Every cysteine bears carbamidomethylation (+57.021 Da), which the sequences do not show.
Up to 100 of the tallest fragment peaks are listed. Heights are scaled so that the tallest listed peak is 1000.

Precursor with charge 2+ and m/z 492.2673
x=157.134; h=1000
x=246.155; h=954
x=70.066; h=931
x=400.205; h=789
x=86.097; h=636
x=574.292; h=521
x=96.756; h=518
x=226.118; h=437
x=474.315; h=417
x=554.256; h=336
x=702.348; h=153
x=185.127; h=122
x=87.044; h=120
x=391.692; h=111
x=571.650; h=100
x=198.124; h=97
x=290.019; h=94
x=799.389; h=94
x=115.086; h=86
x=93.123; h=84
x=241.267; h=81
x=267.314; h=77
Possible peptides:
#1 AIPQNVDAR 0.99
Modified residues: none
Chemical formula: C41H70N14O14
Calculated monoisotopic mass: 982.5196 Da
Precursor error: +0.5 ppm
Matched intensity: 78%
Cleavages seen: 4 of 8
Stretches of unproven order: A1-I2, N5-D7, A8-R9
Assignments: 246.155 y2; 574.292 y5; 702.348 y6; 400.205 y7++; 185.127 b2; 391.692 y7-NH3++; 157.134 a2; 198.124 int PQ-CO; 226.118 int PQ; 554.256 int PQNVD; 70.066 immonium P; 86.097 immonium L/I

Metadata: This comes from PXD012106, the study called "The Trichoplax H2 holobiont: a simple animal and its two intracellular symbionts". The sample was prepared from Trichoplax sp. H2. The proteins underwent trypsin digestion. Acquisition: HCD on Q Exactive.